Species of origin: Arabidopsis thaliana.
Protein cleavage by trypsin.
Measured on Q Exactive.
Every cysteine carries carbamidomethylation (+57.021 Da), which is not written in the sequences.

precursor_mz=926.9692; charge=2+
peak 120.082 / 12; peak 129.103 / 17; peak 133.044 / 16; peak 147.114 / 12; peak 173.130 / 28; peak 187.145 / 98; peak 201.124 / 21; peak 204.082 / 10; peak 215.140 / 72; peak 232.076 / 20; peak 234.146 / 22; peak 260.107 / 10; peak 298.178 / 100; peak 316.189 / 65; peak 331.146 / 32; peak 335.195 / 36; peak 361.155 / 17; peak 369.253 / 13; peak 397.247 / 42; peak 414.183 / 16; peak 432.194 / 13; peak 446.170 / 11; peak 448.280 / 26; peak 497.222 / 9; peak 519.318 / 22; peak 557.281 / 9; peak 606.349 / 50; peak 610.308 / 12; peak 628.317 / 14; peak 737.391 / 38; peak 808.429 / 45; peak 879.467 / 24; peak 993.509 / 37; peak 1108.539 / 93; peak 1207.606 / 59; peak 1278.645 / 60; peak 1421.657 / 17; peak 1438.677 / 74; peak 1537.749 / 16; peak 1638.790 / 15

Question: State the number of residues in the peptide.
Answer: Residues: 18.

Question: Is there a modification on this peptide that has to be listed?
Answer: No reportable modification.

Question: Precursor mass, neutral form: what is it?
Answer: Using (m/z − 1.00728) × 2, the mass is 1851.924 Da.

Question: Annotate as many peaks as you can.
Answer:
mz,ion
147.114,y1
234.146,y2
335.195,y3
448.280,y4
519.318,y5
606.349,y6
737.391,y7
808.429,y8
879.467,y9
993.509,y10
1108.539,y11
1207.606,y12
1278.645,y13
1438.677,y14
1537.749,y15
1638.790,y16
215.140,b2
316.189,b3
129.103,y1-H2O
1421.657,y14-NH3
298.178,b3-H2O
397.247,b4-H2O
557.281,b5-H2O
628.317,b6-H2O
187.145,a2
173.130,int. TV-CO
201.124,int. TV
204.082,int. CA-CO
232.076,int. CA
260.107,int. VC
331.146,int. VCA
361.155,int. TVC
432.194,int. TVCA
446.170,int. CAVD
133.044,C(cam) immonium

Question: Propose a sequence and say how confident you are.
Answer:
1. TITVCAVDNAAMSALTSK (prob. 0.99)

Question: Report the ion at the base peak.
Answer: The peak at m/z 298.178 comes from b3-H2O, that is, the first 3 residues (TIT), charge 1+ after loss of water.

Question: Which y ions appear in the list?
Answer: y1, y2, y3, y4, y5, y6, y7, y8, y9, y10, y11, y12, y13, y14, y15 and y16.

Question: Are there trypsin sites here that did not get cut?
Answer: No missed sites.